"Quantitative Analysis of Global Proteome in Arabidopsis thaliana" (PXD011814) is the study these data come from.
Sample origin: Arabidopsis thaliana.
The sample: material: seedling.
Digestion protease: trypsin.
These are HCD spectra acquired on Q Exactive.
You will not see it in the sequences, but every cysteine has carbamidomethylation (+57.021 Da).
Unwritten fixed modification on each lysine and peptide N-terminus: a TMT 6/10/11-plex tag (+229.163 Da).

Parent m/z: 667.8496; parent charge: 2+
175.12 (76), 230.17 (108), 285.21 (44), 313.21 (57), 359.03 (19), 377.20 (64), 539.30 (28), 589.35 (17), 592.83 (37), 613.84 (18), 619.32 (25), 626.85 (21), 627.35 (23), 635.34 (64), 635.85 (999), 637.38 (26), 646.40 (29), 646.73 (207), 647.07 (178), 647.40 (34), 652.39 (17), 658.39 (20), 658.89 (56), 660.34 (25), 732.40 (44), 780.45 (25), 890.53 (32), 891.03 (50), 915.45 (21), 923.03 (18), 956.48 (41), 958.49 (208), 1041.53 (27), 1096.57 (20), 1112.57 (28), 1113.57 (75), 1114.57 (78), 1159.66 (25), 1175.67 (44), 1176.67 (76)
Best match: M[Oxidation]PEIGATSQR
Probability correct: 0.90
Modifications: oxidation on M1 | Molecular formula: C52[13C]4H96N15[15N]O19S | Calculated mass: 1333.6863 Da | Precursor error: -1.2 ppm | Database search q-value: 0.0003 | Precursor neutral mass: 1333.685 Da | Order not fixed by the main ion series: P2-E3, G5-Q9
Marked peaks: 635.85 -> parent-CH4SO^2; 958.49 -> y9; 230.17 -> whole tag; 175.12 -> y1; 377.20 -> b1; 732.40 -> y7; 539.30 -> b3-CH4SO; 619.32 -> y6; 780.45 -> b6-CH4SO; 652.39 -> b4-CH4SO